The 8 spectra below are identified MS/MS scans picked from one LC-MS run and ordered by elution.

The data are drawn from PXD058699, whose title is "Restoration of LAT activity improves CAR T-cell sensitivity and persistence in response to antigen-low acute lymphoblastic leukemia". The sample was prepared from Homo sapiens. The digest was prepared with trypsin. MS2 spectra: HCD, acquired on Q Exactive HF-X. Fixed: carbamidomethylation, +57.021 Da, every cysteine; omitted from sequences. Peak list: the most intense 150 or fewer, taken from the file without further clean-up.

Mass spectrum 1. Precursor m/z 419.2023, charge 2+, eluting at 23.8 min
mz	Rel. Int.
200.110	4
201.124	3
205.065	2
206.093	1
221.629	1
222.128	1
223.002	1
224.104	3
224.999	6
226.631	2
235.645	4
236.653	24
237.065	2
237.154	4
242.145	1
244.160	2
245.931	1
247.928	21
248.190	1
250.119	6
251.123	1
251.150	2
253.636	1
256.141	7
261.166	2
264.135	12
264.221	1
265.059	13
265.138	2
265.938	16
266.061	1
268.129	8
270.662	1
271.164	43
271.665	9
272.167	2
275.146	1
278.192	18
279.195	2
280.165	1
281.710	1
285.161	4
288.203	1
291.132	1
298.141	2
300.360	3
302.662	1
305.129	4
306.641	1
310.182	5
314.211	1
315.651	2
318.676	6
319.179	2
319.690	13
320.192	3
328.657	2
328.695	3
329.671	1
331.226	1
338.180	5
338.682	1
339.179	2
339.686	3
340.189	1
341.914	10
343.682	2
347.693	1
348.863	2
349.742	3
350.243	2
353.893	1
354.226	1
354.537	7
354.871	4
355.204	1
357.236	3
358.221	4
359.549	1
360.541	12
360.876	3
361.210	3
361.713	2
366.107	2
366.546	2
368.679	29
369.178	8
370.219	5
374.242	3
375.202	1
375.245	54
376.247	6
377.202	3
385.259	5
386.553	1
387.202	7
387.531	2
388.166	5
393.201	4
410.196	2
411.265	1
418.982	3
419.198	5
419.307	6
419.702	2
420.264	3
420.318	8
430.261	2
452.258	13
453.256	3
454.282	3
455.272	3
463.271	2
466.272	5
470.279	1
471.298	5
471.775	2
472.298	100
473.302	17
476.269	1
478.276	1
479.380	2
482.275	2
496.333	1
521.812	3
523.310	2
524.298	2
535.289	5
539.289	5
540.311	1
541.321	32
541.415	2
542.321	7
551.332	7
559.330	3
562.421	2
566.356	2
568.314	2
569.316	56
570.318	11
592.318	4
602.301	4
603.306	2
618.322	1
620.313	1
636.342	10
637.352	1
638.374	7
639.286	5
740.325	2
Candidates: {"TPS[Phospho]PPPR[Label:13C(6)]": "near certain, 99%"}
Molecular formula: C27[13C]6H55N10O13P
Monoisotopic mass: 836.3889 Da
Protein match: Serine/arginine repetitive matrix protein 1 (SRRM1, Q8IYB3)
Marked peaks: 236.65 -> y4++; 237.07 -> PS[Phospho]-CO internal; 237.15 -> y4++ M+1; 261.17 -> y2-NH3+; 265.06 -> PS[Phospho] internal; 266.06 -> PS[Phospho] internal M+1; 268.13 -> b3-H3PO4+; 271.16 -> y5-H3PO4++; 271.67 -> y5-H3PO4++ M+1; 272.17 -> y5-H3PO4++ M+2; 278.19 -> y2+; 279.20 -> y2+ M+1; 319.69 -> y6-H3PO4++; 320.19 -> y6-H3PO4++ M+1; 357.24 -> y3-H2O+; 358.22 -> y3-NH3+; 366.11 -> b3+; 368.68 -> y6++; 369.18 -> y6++ M+1; 375.25 -> y3+; 376.25 -> y3+ M+1; 410.20 -> p-H2O++; 455.27 -> y4-NH3+; 472.30 -> y4+; 473.30 -> y4+ M+1; 541.32 -> y5-H3PO4+; 542.32 -> y5-H3PO4+ M+1; 638.37 -> y6-H3PO4+

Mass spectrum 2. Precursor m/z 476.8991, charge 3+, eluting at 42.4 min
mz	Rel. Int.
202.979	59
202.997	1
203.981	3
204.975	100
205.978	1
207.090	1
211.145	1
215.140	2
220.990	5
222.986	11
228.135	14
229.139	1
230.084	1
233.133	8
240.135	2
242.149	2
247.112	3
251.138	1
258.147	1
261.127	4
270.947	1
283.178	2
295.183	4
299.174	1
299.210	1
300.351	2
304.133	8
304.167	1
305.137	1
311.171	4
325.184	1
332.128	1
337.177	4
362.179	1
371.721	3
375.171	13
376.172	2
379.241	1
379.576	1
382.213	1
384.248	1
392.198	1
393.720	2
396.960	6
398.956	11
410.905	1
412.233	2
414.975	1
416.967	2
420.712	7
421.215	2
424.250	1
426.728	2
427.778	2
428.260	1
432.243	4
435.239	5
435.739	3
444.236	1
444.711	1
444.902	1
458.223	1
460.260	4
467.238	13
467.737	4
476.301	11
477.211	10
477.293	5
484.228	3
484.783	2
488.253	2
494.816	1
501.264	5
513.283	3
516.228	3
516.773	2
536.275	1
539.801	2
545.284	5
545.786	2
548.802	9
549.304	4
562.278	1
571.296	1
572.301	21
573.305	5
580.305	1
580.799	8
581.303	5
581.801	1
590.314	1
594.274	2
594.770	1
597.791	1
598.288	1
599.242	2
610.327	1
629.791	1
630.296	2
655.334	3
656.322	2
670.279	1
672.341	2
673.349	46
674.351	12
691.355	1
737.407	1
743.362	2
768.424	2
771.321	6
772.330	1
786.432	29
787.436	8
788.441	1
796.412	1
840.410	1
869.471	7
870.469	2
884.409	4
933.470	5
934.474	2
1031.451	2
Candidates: {"AVAGVM[Oxidation]ITAS[Phospho]HNR[Label:13C(6)]": "near certain, 99%"}
Molecular formula: C49[13C]6H96N19O21PS
Monoisotopic mass: 1427.6688 Da
Protein match: Glucose 1,6-bisphosphate synthase (PGM2L1, Q6PCE3)
Marked peaks: 228.14 -> VAG internal; 229.14 -> VAG internal M+1; 242.15 -> b3+; 251.14 -> y4-H3PO4++; 295.18 -> y2+; 299.17 -> b4+; 304.13 -> GVM[Oxidation] internal; 305.14 -> GVM[Oxidation] internal M+1; 337.18 -> y6-H3PO4++; 362.18 -> M[Oxidation]IT internal; 375.17 -> AGVM[Oxidation] internal; 376.17 -> AGVM[Oxidation] internal M+1; 393.72 -> y7-H3PO4++; 432.24 -> y3+; 444.24 -> p-H3PO4+++; 467.24 -> y8-H3PO4++; 467.74 -> y8-H3PO4++ M+1; 484.23 -> y8-CH4SO++; 501.26 -> y4-H3PO4+; 516.23 -> y8++; 516.77 -> y9-H3PO4++; 545.28 -> b6+; 562.28 -> y10-CH4SO++; 572.30 -> y5-H3PO4+; 573.31 -> y5-H3PO4+ M+1; 580.80 -> y11-H3PO4++; 581.30 -> y11-H3PO4++ M+1; 581.80 -> y11-H3PO4++ M+2; 594.27 -> y10++; 597.79 -> y11-CH4SO++; 598.29 -> y11-CH4SO++ M+1; 599.24 -> y4+; 629.79 -> y11++; 630.30 -> y11++ M+1; 670.28 -> y5+; 673.35 -> y6-H3PO4+; 674.35 -> y6-H3PO4+ M+1; 771.32 -> y6+; 772.33 -> y6+ M+1; 786.43 -> y7-H3PO4+; 787.44 -> y7-H3PO4+ M+1; 788.44 -> y7-H3PO4+ M+2; 884.41 -> y7+; 933.47 -> y8-H3PO4+; 934.47 -> y8-H3PO4+ M+1; 1031.45 -> y8+

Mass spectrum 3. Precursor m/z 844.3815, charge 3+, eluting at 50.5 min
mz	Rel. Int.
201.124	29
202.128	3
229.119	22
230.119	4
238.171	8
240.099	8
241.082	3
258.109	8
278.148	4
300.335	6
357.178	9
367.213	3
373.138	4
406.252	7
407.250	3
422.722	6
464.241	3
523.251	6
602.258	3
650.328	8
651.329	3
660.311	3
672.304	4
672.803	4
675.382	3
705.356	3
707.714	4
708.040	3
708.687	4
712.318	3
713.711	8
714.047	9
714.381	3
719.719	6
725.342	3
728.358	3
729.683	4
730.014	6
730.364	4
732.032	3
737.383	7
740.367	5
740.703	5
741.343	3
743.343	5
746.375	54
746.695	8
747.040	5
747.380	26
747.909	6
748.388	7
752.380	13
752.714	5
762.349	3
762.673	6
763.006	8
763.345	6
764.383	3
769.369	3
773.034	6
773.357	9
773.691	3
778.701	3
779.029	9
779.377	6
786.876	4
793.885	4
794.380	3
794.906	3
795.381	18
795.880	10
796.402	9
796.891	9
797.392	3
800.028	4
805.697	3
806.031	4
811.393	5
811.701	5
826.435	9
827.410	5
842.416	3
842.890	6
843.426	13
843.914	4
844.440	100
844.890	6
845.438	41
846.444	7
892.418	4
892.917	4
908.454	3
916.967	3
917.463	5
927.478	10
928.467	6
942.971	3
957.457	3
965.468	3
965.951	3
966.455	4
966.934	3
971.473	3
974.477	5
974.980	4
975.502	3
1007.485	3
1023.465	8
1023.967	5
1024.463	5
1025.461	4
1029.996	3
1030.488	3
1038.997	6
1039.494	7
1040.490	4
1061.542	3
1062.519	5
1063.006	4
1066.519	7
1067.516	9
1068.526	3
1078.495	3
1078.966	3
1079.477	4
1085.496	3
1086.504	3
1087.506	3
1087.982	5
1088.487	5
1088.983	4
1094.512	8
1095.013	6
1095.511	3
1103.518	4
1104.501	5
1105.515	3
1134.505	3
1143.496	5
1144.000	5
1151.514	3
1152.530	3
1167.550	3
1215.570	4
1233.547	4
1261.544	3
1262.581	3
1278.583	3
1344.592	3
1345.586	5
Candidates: {"VEQEDFVM[Oxidation]EGHGK[Label:2H(4)]T[Phospho]PPPGEESK[Label:2H(4)]": "near certain, 99%"}
Molecular formula: C104H152[2H]8N27O42PS
Monoisotopic mass: 2530.1175 Da
Protein match: Isoform 3 of Trinucleotide repeat-containing gene 6B protein (TNRC6B, Q9UPQ9-2)
Marked peaks: 201.12 -> a2+; 202.13 -> a2+ M+1; 229.12 -> b2+; 238.17 -> y2+; 357.18 -> b3+; 367.21 -> y3+; 373.14 -> QED internal; 422.72 -> y8++; 464.24 -> y9-H3PO4++; 650.33 -> y6+; 651.33 -> y6+ M+1; 730.36 -> y7-NH3+; 793.89 -> y15-H3PO4++; 794.38 -> y15-H3PO4++ M+1; 826.44 -> y8-H2O+; 827.41 -> y8-NH3+; 892.42 -> y16++; 892.92 -> y16++ M+1; 916.97 -> y17-H3PO4++; 917.46 -> y17-H3PO4++ M+1; 927.48 -> y9-H3PO4+; 965.95 -> y17++; 966.46 -> y17++ M+1; 974.48 -> y18-H3PO4++; 974.98 -> y18-H3PO4++ M+1; 1023.47 -> y18++; 1023.97 -> y18++ M+1; 1024.46 -> y18++ M+2; 1039.00 -> y19-H3PO4++; 1039.49 -> y19-H3PO4++ M+1; 1087.98 -> y19++; 1088.49 -> y19++ M+1; 1088.98 -> y19++ M+2; 1143.50 -> y20-NH3++; 1144.00 -> y20-NH3++ M+1; 1167.55 -> y21-H3PO4++

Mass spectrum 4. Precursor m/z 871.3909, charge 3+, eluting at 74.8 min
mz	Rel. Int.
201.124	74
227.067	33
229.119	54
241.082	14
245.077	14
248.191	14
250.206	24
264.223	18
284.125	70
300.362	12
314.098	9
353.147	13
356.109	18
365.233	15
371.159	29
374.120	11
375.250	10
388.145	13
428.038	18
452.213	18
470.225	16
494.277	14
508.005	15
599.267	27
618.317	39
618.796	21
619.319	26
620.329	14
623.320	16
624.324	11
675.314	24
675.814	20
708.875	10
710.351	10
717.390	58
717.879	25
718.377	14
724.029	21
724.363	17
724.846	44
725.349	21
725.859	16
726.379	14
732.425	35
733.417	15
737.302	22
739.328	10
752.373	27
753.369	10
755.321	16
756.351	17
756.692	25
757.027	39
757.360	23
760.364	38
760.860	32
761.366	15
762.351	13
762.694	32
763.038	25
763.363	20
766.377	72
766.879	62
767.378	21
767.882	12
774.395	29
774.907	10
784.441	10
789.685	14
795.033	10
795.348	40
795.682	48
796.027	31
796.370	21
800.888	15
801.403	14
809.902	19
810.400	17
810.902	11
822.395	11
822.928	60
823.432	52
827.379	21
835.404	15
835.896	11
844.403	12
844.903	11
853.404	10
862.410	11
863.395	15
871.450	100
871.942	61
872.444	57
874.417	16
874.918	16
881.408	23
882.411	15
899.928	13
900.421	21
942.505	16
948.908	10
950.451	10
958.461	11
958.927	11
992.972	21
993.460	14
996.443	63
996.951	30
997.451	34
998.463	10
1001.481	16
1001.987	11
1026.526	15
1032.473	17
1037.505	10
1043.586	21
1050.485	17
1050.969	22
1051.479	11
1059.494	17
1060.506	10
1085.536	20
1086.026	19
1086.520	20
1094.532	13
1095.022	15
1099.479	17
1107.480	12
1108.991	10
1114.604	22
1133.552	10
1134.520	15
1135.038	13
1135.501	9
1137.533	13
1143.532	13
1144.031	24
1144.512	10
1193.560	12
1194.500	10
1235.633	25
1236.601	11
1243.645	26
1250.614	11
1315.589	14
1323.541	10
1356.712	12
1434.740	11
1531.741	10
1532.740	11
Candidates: {"VEPADSVESS[Phospho]PPSITHS[Phospho]PQNELK[Label:2H(4)]": "very likely, 90%", "VEPADSVES[Phospho]SPPSITHS[Phospho]PQNELK[Label:2H(4)]": "long shot, 5%"}
Molecular formula: C104H164[2H]4N28O46P2
Monoisotopic mass: 2611.1394 Da
Protein match: Zinc finger protein 800 (ZNF800, Q2TB10)
Marked peaks, assuming the first: 201.12 -> a2+; 229.12 -> b2+; 264.22 -> y2+; 284.13 -> PAD internal; 371.16 -> PADS internal; 375.25 -> y3-H2O+; 470.23 -> PADSV internal; 599.27 -> b6+; 717.39 -> y13-H3PO4++; 732.43 -> y6+; 766.38 -> y13++; 766.88 -> y13++ M+1; 767.38 -> y13++ M+2; 767.88 -> y13++ M+3; 795.35 -> y21+++; 795.68 -> y21+++ M+1; 800.89 -> y14-H3PO4++; 827.38 -> b8+; 844.40 -> y15-H3PO4++; 844.90 -> y15-H3PO4++ M+1; 881.41 -> y7-H2O+; 882.41 -> y7-H2O+ M+1; 948.91 -> y16-H2O++; 958.46 -> y17-H3PO4++; 1050.97 -> y18++; 1051.48 -> y18++ M+1; 1059.49 -> y19-H3PO4++; 1099.48 -> y19-H2O++; 1137.53 -> y9+; 1143.53 -> y21-H3PO4++; 1144.03 -> y21-H3PO4++ M+1; 1250.61 -> y10+; 1531.74 -> y13+; 1532.74 -> y13+ M+1

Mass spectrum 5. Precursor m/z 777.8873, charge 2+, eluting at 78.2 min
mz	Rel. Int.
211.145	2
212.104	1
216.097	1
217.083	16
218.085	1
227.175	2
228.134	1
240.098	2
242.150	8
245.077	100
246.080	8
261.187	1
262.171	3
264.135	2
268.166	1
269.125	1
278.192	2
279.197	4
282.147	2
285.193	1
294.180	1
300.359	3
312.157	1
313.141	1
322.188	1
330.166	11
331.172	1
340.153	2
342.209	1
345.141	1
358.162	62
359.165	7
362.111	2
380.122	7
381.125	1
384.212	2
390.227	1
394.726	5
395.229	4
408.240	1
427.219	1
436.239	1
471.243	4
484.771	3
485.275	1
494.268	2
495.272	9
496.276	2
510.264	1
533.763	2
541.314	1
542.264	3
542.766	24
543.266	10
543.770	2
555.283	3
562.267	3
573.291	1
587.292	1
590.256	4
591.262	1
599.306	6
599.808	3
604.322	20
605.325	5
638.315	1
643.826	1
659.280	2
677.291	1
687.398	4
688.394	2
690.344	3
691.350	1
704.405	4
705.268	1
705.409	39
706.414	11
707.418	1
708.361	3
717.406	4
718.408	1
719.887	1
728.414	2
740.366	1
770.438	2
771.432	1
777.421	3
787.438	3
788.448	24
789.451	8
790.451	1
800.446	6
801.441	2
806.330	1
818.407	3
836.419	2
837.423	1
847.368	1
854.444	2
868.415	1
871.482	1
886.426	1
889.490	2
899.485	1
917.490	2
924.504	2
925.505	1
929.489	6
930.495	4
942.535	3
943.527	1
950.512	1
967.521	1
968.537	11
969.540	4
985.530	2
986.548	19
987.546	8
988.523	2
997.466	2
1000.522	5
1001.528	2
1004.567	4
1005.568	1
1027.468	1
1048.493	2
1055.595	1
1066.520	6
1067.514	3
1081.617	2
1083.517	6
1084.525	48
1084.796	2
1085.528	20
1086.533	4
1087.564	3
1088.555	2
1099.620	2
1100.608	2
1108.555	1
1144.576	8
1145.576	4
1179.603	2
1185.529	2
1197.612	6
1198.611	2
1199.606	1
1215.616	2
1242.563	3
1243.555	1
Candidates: {"DEILPTT[Phospho]PISEQK[Label:2H(4)]": "near certain, 99%"}
Molecular formula: C64H104[2H]4N15O27P
Monoisotopic mass: 1553.7528 Da
Protein match: Small ribosomal subunit protein uS3 (RPS3, P23396)
Marked peaks: 211.15 -> LP internal; 217.08 -> a2+; 218.09 -> a2+ M+1; 227.18 -> IL internal; 245.08 -> b2+; 246.08 -> b2+ M+1; 261.19 -> y2-H2O+; 262.17 -> y2-NH3+; 279.20 -> y2+; 330.17 -> a3+; 331.17 -> a3+ M+1; 340.15 -> b3-H2O+; 345.14 -> SEQ internal; 358.16 -> b3+; 359.17 -> b3+ M+1; 362.11 -> PTT[Phospho]-H2O internal; 380.12 -> PTT[Phospho] internal; 381.13 -> PTT[Phospho] internal M+1; 390.23 -> y3-H2O+; 394.73 -> y7-H3PO4++; 395.23 -> y7-H3PO4++ M+1; 408.24 -> y3+; 427.22 -> PISE internal; 471.24 -> b4+; 495.27 -> y4+; 496.28 -> y4+ M+1; 533.76 -> y9-H2O++; 542.77 -> y9++; 543.27 -> y9++ M+1; 543.77 -> y9++ M+2; 590.26 -> PTT[Phospho]PI internal; 591.26 -> PTT[Phospho]PI internal M+1; 599.31 -> y10++; 599.81 -> y10++ M+1; 677.29 -> PTT[Phospho]PIS internal; 687.40 -> y6-H2O+; 705.41 -> y6+; 706.41 -> y6+ M+1; 707.42 -> y6+ M+2; 788.45 -> y7-H3PO4+; 789.45 -> y7-H3PO4+ M+1; 790.45 -> y7-H3PO4+ M+2; 868.42 -> y7-H2O+; 886.43 -> y7+; 889.49 -> y8-H3PO4+; 986.55 -> y9-H3PO4+; 987.55 -> y9-H3PO4+ M+1; 1066.52 -> y9-H2O+; 1067.51 -> y9-H2O+ M+1; 1084.53 -> y9+; 1085.53 -> y9+ M+1; 1086.53 -> y9+ M+2; 1179.60 -> y10-H2O+; 1197.61 -> y10+; 1198.61 -> y10+ M+1; 1199.61 -> y10+ M+2

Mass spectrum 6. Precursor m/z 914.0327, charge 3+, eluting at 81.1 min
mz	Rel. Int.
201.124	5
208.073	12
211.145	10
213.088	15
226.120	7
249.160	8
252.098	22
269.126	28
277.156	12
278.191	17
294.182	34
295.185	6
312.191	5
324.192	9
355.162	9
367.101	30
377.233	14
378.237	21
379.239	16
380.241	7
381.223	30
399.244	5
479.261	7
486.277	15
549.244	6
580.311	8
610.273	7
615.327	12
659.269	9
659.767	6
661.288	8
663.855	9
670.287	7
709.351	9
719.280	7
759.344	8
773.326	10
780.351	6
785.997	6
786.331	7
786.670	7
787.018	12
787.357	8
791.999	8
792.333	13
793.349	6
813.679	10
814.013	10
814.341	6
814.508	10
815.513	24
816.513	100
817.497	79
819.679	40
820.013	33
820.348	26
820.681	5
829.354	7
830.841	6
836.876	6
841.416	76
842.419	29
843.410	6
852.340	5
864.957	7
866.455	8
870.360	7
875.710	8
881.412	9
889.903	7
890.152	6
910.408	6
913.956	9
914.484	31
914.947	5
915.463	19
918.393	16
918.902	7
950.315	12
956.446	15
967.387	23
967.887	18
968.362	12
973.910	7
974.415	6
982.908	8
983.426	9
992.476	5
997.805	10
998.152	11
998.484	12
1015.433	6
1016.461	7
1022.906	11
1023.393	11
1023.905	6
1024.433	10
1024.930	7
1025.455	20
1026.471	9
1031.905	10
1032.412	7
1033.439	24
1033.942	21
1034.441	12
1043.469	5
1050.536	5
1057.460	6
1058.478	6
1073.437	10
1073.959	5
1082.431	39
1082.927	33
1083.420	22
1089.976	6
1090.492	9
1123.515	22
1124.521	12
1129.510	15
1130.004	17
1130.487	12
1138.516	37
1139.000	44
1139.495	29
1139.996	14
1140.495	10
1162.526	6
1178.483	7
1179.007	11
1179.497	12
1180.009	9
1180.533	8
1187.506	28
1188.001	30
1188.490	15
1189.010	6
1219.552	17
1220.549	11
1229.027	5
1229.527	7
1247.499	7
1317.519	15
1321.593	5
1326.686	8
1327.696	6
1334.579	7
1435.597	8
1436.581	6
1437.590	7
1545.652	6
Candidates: {"GQT[Phospho]PLTEGSEDLDGHS[Phospho]DPEESFAR[Label:13C(6)]": "near certain, 99%"}
Molecular formula: C100[13C]6H162N30O51P2
Monoisotopic mass: 2739.0682 Da
Protein match: Reticulophagy regulator 3 (RETREG3, Q86VR2)
Marked peaks: 269.13 -> b3-H3PO4+; 294.18 -> PLT-H2O internal; 295.19 -> PLT-H2O internal M+1; 312.19 -> PLT internal; 367.10 -> b3+; 399.24 -> y3+; 479.26 -> b5-H3PO4+; 486.28 -> y4+; 580.31 -> b6-H3PO4+; 610.27 -> y11-H3PO4++; 615.33 -> y5+; 659.27 -> y11++; 659.77 -> y11++ M+1; 661.29 -> PEESFA internal; 709.35 -> b7-H3PO4+; 773.33 -> y13++; 792.00 -> y21+++; 792.33 -> y21+++ M+1; 830.84 -> y14++; 841.42 -> y7+; 842.42 -> y7+ M+1; 852.34 -> y22+++; 889.90 -> y16-H3PO4++; 918.39 -> y17-H3PO4++; 918.90 -> y17-H3PO4++ M+1; 956.45 -> y8+; 967.39 -> y17++; 967.89 -> y17++ M+1; 982.91 -> y18-H3PO4++; 1022.91 -> y18-H2O++; 1023.39 -> y18-NH3++; 1025.46 -> y9-H3PO4+; 1031.91 -> y18++; 1032.41 -> y18++ M+1; 1033.44 -> y19-H3PO4++; 1033.94 -> y19-H3PO4++ M+1; 1034.44 -> y19-H3PO4++ M+2; 1073.44 -> y19-H2O++; 1082.43 -> y19++; 1082.93 -> y19++ M+1; 1083.42 -> y19++ M+2; 1089.98 -> y20-H3PO4++; 1138.52 -> y21-H3PO4++; 1162.53 -> y10-H3PO4+; 1178.48 -> y21-H2O++; 1179.01 -> y21-NH3++; 1187.51 -> y21++; 1188.00 -> y21++ M+1; 1219.55 -> y11-H3PO4+; 1220.55 -> y11-H3PO4+ M+1; 1229.03 -> y22-H3PO4++; 1229.53 -> y22-H3PO4++ M+1; 1317.52 -> y11+; 1334.58 -> y12-H3PO4+; 1545.65 -> y13+

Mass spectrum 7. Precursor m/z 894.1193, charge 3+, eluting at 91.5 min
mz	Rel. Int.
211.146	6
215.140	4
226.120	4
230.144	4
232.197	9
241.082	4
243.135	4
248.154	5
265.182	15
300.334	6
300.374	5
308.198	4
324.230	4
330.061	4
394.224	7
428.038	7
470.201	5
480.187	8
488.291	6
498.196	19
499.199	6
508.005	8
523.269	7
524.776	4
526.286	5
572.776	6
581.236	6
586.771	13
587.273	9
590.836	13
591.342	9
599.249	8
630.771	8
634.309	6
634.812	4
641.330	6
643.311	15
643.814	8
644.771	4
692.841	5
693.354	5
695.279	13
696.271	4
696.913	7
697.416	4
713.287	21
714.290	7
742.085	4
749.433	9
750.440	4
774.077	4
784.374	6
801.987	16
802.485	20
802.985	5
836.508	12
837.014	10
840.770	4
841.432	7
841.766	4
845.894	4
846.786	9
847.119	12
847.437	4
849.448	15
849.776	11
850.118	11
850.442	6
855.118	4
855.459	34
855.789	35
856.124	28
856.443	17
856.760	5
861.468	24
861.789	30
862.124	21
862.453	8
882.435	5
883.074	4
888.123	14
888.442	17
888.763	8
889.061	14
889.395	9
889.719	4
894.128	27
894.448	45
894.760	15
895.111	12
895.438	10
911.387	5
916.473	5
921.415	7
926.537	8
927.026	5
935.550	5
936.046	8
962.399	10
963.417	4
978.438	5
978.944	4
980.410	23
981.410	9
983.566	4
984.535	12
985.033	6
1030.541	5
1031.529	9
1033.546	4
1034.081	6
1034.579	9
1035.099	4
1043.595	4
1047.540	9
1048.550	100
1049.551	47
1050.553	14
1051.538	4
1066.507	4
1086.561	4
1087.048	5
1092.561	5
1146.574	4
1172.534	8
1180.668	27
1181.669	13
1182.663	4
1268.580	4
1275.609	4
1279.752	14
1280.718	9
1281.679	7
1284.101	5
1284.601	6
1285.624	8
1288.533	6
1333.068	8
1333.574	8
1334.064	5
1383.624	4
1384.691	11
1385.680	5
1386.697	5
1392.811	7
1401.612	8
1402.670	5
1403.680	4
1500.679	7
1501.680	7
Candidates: {"TGSDHTNPTS[Phospho]PLLVK[Label:2H(4)]PSDLLEENK[Label:2H(4)]": "near certain, 98%"}
Molecular formula: C111H175[2H]8N30O44P
Monoisotopic mass: 2679.3244 Da
Protein match: RalBP1-associated Eps domain-containing protein 1 (REPS1, Q96D71)
Marked peaks: 211.15 -> PL internal; 215.14 -> LE-CO internal; 232.20 -> VK[Label:2H(4)] internal; 243.14 -> LE internal; 248.15 -> y2-NH3+; 265.18 -> y2+; 324.23 -> PLL internal; 394.22 -> y3+; 470.20 -> a5+; 480.19 -> b5-H2O+; 498.20 -> b5+; 499.20 -> b5+ M+1; 523.27 -> y4+; 524.78 -> y9++; 526.29 -> PSDLL internal; 581.24 -> b6-H2O+; 590.84 -> y10++; 591.34 -> y10++ M+1; 599.25 -> b6+; 644.77 -> b12++; 695.28 -> b7-H2O+; 696.27 -> b7-NH3+; 696.91 -> y12++; 697.42 -> y12++ M+1; 713.29 -> b7+; 714.29 -> b7+ M+1; 749.43 -> y6+; 750.44 -> y6+ M+1; 801.99 -> y14++; 802.49 -> y14++ M+1; 802.99 -> y14++ M+2; 836.51 -> y15-H3PO4++; 837.01 -> y15-H3PO4++ M+1; 841.43 -> y22+++; 841.77 -> y22+++ M+1; 847.44 -> y7-NH3+; 861.47 -> p-H3PO4+++; 888.12 -> p-H2O+++; 888.44 -> p-NH3+++; 911.39 -> b9+; 935.55 -> y17-H3PO4++; 936.05 -> y17-H3PO4++ M+1; 980.41 -> b10-H3PO4+; 981.41 -> b10-H3PO4+ M+1; 984.54 -> y17++; 985.03 -> y17++ M+1; 1030.54 -> y9-H2O+; 1031.53 -> y9-NH3+; 1048.55 -> y9+; 1049.55 -> y9+ M+1; 1050.55 -> y9+ M+2; 1180.67 -> y10+; 1181.67 -> y10+ M+1; 1182.66 -> y10+ M+2; 1279.75 -> y11+; 1288.53 -> b12+; 1383.62 -> b13-H2O+; 1392.81 -> y12+; 1401.61 -> b13+; 1500.68 -> b14+; 1501.68 -> b14+ M+1

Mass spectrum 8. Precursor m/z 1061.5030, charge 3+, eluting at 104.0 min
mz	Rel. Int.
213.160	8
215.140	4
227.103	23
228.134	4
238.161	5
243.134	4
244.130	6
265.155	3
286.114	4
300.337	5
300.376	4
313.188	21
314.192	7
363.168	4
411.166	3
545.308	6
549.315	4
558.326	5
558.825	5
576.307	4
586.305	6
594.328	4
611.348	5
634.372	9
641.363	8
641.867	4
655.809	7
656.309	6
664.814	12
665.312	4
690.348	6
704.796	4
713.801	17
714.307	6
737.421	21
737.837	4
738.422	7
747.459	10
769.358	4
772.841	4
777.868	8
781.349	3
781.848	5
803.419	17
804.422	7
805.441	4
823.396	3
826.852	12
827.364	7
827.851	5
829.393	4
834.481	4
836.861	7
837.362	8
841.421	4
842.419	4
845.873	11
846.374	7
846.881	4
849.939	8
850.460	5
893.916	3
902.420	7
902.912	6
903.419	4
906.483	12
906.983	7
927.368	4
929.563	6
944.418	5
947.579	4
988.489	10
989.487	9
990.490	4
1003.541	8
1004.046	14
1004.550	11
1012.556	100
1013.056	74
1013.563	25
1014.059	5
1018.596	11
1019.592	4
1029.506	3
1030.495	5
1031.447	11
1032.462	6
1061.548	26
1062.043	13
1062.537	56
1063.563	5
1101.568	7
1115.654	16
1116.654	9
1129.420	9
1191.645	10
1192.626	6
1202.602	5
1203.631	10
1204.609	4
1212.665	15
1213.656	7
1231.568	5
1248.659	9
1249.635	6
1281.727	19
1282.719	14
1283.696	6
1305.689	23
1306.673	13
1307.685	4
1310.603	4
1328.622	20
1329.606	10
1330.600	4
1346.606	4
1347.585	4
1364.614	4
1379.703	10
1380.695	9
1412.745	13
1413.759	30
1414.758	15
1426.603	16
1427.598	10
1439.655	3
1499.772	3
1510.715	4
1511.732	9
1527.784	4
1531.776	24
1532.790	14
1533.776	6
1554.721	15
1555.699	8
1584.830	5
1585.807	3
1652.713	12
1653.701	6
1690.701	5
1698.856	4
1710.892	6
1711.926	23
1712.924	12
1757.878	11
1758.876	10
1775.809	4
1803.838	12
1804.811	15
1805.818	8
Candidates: {"HSHTIGGLPESDDQSELPS[Phospho]PPALPMSLSAK[Label:2H(4)]": "very likely, 90%"}
Molecular formula: C133H209[2H]4N36O50PS
Monoisotopic mass: 3181.4941 Da
Protein match: Neuron navigator 1 (NAV1, Q8NEY1)
Marked peaks: 549.32 -> y11-H2O++; 558.33 -> y11++; 558.83 -> y11++ M+1; 641.36 -> y13-H3PO4++; 641.87 -> y13-H3PO4++ M+1; 664.81 -> b13-H2O++; 665.31 -> b13-H2O++ M+1; 690.35 -> y13++; 737.42 -> y7+; 737.84 -> b14++; 738.42 -> y7+ M+1; 772.84 -> b15-NH3++; 781.35 -> b15++; 781.85 -> b15++ M+1; 803.42 -> b8+; 804.42 -> b8+ M+1; 836.86 -> b16-H2O++; 837.36 -> b16-NH3++; 845.87 -> b16++; 846.37 -> b16++ M+1; 846.88 -> b16++ M+2; 893.92 -> b17-NH3++; 902.42 -> b17++; 1018.60 -> y10+; 1019.59 -> y10+ M+1; 1115.65 -> y11+; 1116.65 -> y11+ M+1; 1231.57 -> b12+; 1281.73 -> y13-H3PO4+; 1328.62 -> b25-H2O++; 1346.61 -> b13+; 1379.70 -> y13+; 1380.70 -> y13+ M+1; 1803.84 -> b17+